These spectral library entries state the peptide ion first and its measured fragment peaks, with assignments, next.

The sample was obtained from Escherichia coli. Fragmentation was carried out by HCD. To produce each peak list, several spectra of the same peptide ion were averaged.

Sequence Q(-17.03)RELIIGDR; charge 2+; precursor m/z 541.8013
84.045	9	a1
84.082	16	?
86.097	100	L/I immonium
101.072	8	?
102.056	9	E immonium
110.072	19	?
112.088	8	R-NH3 immonium
115.087	8	?
116.071	13	?
120.081	15	?
129.103	32	?
136.076	22	?
143.118	8	?
147.113	8	?
157.134	9	?
175.120	56	y1
183.150	32	?
185.129	9	?
200.140	12	?
201.124	8	?
211.145	34	?
215.140	17	?
217.136	9	?
226.119	9	?
229.156	8	?
243.134	7	?
244.129	19	?
268.141	12	b2
330.203	7	?
331.207	10	?
347.168	12	y3
380.158	11	b3-NH3
427.258	21	?
428.260	52	?
460.253	17	y4
573.336	9	y5
623.354	9	b5
807.454	12	?
815.464	10	y7
908.486	19	b8
Probability: 99%

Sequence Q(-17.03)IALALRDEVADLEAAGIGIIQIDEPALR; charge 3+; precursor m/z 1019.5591
243.133	11	LE internal
381.249	6	a4
409.244	14	b4
456.293	55	y4
480.280	15	b5
546.806	15	b10^2
582.323	6	b11^2
585.335	40	y5
593.365	7	b6
639.838	14	b12^2
686.309	6	?
696.379	24	b13^2
700.362	35	y6
749.468	5	b7
760.901	27	b14^2
796.419	22	b15^2
813.445	34	y7
831.938	10	b16^2
860.449	9	b17^2
870.430	8	?
924.482	7	y8-NH3
941.504	53	y8
993.536	19	b9
1054.588	68	y9
1092.604	38	b10
1163.641	31	b11
1168.675	13	?
1224.694	100	y11
1278.668	81	b12
1337.778	10	y12
1391.753	20	b13
1394.800	31	y13
1465.836	10	y14
1520.795	21	b14
1536.873	5	y15
1591.833	13	b15
1662.871	16	b16
1719.893	24	b17
1832.976	9	b18
1890.000	7	b19
Probability: 99%